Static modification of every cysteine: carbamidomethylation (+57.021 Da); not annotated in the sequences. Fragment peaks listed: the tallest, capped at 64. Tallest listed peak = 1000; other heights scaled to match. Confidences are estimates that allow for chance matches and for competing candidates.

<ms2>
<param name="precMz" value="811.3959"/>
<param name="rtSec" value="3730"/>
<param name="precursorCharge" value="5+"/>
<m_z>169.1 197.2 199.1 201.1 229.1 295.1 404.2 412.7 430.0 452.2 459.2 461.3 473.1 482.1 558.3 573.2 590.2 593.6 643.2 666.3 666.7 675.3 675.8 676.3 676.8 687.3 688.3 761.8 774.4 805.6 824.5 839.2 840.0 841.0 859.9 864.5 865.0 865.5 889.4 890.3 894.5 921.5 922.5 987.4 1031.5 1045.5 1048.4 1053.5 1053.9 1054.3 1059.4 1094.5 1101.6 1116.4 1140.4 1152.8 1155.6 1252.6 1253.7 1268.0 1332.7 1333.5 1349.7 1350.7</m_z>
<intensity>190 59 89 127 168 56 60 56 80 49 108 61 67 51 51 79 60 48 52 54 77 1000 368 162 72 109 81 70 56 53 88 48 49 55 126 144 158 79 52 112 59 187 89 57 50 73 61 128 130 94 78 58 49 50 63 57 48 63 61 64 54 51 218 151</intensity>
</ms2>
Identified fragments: 687.3 y_6, 824.5 y_7, 412.7 y_7++, 921.5 y_8, 461.3 y_8++, 1155.6 y_10, 1349.7 y_12, 675.3 y_12++, 1140.4 y_20++, 229.1 b_2, 482.1 b_5-H2O, 201.1 a_2, 922.5 y_8 isotope, 1350.7 y_12 isotope
Putative peptide: VESSPVPGGTYNALCIKDEEKPCGDPPSFPHTILQGR (fairly high)
Mods: only the fixed ones | Molecular formula: C176H274N48O58S2 | Theoretical neutral mass: 4051.9408 Da | Explained intensity: 37% | Cleavages seen: 7 of 36 | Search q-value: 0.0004 | Order taken from the database: V1-E2, S3-K17, D18-D25, S28-F29, T32-R37

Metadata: Peptides were generated by digestion with trypsin. Fragmentation type: HCD. Expect fragment mass errors of up to 0.5 m/z.